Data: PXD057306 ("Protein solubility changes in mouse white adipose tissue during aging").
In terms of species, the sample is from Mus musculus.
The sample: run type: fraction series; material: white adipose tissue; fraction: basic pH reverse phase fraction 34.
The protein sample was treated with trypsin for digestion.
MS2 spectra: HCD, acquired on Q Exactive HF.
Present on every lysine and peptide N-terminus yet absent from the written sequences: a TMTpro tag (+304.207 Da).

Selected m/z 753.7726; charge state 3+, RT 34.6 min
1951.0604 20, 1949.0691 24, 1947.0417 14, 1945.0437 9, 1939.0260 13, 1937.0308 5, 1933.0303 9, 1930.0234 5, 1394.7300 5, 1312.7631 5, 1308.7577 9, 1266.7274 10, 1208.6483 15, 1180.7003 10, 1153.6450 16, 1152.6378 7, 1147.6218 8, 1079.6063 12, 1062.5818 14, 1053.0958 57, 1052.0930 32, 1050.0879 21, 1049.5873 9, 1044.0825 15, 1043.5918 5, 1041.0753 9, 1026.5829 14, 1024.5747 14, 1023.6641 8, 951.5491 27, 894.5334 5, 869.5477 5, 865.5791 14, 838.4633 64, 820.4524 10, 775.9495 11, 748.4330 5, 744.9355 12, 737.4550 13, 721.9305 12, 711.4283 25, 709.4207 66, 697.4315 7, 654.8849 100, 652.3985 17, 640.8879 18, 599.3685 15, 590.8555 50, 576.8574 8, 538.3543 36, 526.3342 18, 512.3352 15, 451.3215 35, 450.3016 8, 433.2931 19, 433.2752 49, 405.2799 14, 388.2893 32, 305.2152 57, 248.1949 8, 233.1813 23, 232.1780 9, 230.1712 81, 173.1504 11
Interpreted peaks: y1 at 451.3215, y2 at 538.3543, y3 at 652.3985, y4 at 709.4207, y5 at 838.4633, y6 at 951.5491, y7 at 1079.6063, y8 at 1208.6483, y9 at 1394.7300, b1 at 433.2752, b2 at 865.5791, b2^2+ at 433.2931, b3^2+ at 526.3342, b4 at 1180.7003, b4^2+ at 590.8555, b5 at 1308.7577, b5^2+ at 654.8849, b6^2+ at 711.4283, b7^2+ at 775.9495, y5-H2O at 820.4524, y7-NH3 at 1062.5818, a1 at 405.2799, a3 at 1023.6641, internal-KWE at 748.4330, intact tag at 305.2152
Assignment: QKWEQIEGNSK
Estimated probability: 99%
Mods: only the fixed ones; Molecular formula: C82[13C]21H166N20[15N]6O29; Calculated mass: 2258.2841 Da; Error: +5.3 ppm; Share of listed intensity explained: 53%; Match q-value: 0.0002; Protein: Polypeptide N-acetylgalactosaminyltransferase 2 (Galnt2, Q6PB93); Order not fixed by the main ion series: none